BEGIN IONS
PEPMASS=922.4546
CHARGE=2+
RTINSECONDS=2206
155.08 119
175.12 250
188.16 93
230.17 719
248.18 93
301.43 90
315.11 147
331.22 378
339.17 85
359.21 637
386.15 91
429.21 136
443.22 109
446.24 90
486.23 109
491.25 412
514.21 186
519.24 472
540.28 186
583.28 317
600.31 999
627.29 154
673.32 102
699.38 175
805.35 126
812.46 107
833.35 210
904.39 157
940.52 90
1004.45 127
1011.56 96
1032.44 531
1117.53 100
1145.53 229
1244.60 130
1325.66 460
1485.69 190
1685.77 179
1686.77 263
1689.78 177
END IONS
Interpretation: (tmt)-EC(cam)PGC(cam)AQLVPGPSSR (0.99)
Modified residues: a TMT 6/10/11-plex tag on the N-terminus, carbamidomethylation on C2 and carbamidomethylation on C5; Elemental formula: C73[13C]4H127N22[15N]O25S2; Monoisotopic mass: 1842.8919 Da; Error: +1.5 ppm; Cleavages seen: 10 of 14; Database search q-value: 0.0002; From protein: NMDA receptor synaptonuclear signaling and neuronal migration factor (Nsmf, Q99NF2); Position in protein: 168-182; Organism: Mus musculus; Precursor neutral mass: 1842.895 Da
Ion assignments: 155.08: int(PG) | 175.12: y1 | 230.17: tag ion | 315.11: int(C(cam)PG) | 331.22: a1 | 339.17: int(PGPS) | 359.21: b1 | 386.15: int(PGC(cam)A) | 429.21: y4-NH3 | 446.24: y4 | 486.23: y5-NH3 | 491.25: a2 | 514.21: int(PGC(cam)AQ) | 519.24: b2 | 583.28: y6-NH3 | 600.31: y6 | 627.29: int(PGC(cam)AQL) | 673.32: b4 | 699.38: y7 | 805.35: a5 | 812.46: y8 | 833.35: b5 | 904.39: b6 | 940.52: y9 | 1004.45: a7 | 1011.56: y10 | 1032.44: b7 | 1117.53: a8 | 1145.53: b8 | 1244.60: b9 | 1325.66: y13 | 1485.69: y14

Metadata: Derived from Mus musculus. Sample conditions: run type: fraction series; material: hippocampus; time: 12 months of age; extract: RIPA-insoluble fraction (8 M urea, 2% SDS); tmt mix: wild type and N40K transgenic; fraction: 30. Enzyme: trypsin. Instrument and fragmentation method: Q Exactive HF, HCD.